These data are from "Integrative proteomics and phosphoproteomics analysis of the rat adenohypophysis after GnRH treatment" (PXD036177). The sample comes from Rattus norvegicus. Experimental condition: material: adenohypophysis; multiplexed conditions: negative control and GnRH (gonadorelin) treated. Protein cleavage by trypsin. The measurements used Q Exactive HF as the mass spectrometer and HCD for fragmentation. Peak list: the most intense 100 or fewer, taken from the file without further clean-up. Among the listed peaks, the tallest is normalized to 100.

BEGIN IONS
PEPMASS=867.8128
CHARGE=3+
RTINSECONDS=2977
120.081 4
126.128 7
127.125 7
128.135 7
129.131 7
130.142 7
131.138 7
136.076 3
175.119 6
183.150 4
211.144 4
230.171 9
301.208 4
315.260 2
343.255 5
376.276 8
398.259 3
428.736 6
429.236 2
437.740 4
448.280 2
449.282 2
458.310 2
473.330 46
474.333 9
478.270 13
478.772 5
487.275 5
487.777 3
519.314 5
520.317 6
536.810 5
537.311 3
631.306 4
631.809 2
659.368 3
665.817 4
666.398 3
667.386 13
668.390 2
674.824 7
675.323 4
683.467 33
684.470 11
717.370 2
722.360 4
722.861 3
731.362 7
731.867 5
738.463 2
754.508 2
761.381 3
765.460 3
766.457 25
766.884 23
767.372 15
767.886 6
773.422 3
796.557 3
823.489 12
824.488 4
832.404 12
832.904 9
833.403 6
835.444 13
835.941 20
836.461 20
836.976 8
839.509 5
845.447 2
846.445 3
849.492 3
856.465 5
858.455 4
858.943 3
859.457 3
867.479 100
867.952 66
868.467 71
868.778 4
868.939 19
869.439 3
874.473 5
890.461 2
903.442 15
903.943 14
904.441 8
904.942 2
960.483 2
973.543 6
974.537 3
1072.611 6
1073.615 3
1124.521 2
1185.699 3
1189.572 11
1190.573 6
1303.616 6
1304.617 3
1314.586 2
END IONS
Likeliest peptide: (+229.16)-RGTDEC(+57.02)AIESIAMAAIPIPK(+229.16)
Estimated confidence: high
Molecular formula: C107[13C]8H195N27[15N]2O34S2
Matched intensity: 33%
Cleavages seen: 10 of 19
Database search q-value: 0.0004
Protein match: Dipeptidyl peptidase 1 (Ctsc, P80067)
Residues: 442-461
Species: Rattus norvegicus
Neutral mass: 2600.417 Da
Order taken from the database: R1-D4, E5-E9, P17-I18
Fragment matches: reporter 126.128, reporter 127.125, reporter 128.135, reporter 129.131, reporter 130.142, reporter 131.138, tag ion 230.171, y1 376.276, y2 473.330, y2+i 474.333, b9^2 631.306, b9^2+i 631.809, b4 659.368, b10-H2O^2 665.817, b10^2 674.824, b10^2+i 675.323, y4 683.467, y4+i 684.470, b11-H2O^2 722.360, b11-H2O^2+i 722.861, b11^2 731.362, b11^2+i 731.867, b12^2 766.884, y5 796.557, b13^2 832.404, b13^2+i 832.904, b13^2+2i 833.403, b15^2 903.442, b15^2+i 903.943, b15^2+2i 904.441, b15^2+3i 904.942